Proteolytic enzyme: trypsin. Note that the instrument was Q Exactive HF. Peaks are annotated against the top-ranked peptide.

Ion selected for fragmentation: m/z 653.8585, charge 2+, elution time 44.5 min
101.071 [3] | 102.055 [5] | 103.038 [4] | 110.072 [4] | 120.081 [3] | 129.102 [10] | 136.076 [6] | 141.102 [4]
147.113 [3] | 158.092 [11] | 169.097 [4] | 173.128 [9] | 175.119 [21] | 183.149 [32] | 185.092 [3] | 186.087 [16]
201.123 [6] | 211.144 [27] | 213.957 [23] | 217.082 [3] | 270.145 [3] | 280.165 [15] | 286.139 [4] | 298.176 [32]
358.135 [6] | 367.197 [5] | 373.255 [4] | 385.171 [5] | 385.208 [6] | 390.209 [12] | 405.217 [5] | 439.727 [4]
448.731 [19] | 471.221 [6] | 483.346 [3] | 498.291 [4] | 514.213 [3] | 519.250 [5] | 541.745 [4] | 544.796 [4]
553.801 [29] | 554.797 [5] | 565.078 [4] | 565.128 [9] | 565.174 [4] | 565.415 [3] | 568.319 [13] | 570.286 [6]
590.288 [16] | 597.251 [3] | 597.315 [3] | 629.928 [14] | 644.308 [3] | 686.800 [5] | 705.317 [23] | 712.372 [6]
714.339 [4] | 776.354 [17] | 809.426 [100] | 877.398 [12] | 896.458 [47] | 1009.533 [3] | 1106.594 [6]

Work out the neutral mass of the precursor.
(m/z − 1.00728) × 2 = 1305.702 Da.

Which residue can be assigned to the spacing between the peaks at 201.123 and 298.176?
A residue mass of 97.053, that of proline (P), matches the observed gap of 97.053.

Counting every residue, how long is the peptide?
A total of 14 residues.

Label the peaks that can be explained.
175.119 = y1+; 568.319 = y6+; 712.372 = y8+; 809.426 = y9+; 405.217 = y9++; 896.458 = y10+; 448.731 = y10++; 1009.533 = y11+; 1106.594 = y12+; 553.801 = y12++; 597.315 = y13++; 201.123 = b2+; 298.176 = b3+; 498.291 = b5+; 158.092 = y1-NH3+; 439.727 = y10-H2O++; 544.796 = y12-H2O++; 280.165 = b3-H2O+; 173.128 = a2+; 141.102 = PA-CO internal; 169.097 = PA internal; 183.149 = PL-CO internal; 185.092 = SP internal; 211.144 = PL internal; 385.208 = SPLS internal

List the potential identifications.
LSPLSPGSPGPAAR - 0.99

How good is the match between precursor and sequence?
Theoretical m/z 653.8593; mass error -1.3 ppm.